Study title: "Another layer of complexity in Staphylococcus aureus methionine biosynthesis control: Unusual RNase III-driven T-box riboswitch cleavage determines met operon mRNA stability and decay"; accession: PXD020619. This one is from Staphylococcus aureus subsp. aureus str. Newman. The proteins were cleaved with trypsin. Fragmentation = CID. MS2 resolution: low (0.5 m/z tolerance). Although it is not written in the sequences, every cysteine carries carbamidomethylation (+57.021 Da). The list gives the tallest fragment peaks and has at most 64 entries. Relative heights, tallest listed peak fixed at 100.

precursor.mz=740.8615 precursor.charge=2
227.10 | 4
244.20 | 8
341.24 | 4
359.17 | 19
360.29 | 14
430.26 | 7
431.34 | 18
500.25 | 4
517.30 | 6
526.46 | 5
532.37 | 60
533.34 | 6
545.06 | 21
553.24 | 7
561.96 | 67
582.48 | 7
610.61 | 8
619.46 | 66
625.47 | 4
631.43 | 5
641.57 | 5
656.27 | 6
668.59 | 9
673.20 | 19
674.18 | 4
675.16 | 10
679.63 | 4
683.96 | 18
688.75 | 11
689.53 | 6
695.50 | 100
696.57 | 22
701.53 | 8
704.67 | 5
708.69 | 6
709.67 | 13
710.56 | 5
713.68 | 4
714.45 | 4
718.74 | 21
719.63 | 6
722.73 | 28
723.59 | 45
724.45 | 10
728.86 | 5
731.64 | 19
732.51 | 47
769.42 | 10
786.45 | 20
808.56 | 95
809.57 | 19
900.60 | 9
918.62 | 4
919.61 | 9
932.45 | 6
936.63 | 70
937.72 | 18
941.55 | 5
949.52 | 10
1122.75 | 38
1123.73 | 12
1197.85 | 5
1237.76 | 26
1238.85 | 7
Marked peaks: 227.10 -> b2-NH3, 244.20 -> b2, 341.24 -> b3-H2O, 359.17 -> b3, 360.29 -> y3, 431.34 -> y4, 517.30 -> a4, 532.37 -> y5, 533.34 -> y5 M+1, 561.96 -> y9²⁺, 610.61 -> y10-H2O²⁺, 619.46 -> y10²⁺, 656.27 -> b5-NH3, 673.20 -> b5, 674.18 -> b5 M+1, 675.16 -> y11-H2O²⁺, 683.96 -> y11²⁺, 695.50 -> y6, 696.57 -> y6 M+1, 769.42 -> b6-NH3, 786.45 -> b6, 808.56 -> y7, 809.57 -> y7 M+1, 918.62 -> y8-H2O, 919.61 -> y8-NH3, 932.45 -> b7-NH3, 936.63 -> y8, 937.72 -> y8 M+1, 949.52 -> b7, 1122.75 -> y9, 1123.73 -> y9 M+1, 1237.76 -> y10, 1238.85 -> y10 M+1
Call: NEDWQLYTAGKR
Confidence: confident
Calculated monoisotopic mass: 1479.7106 Da | Intensity explained: 70% | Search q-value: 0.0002 | Source protein: Probable malate:quinone oxidoreductase 2 (mqo2, P65424) | Location: 386-397 | Neutral mass: 1479.708 Da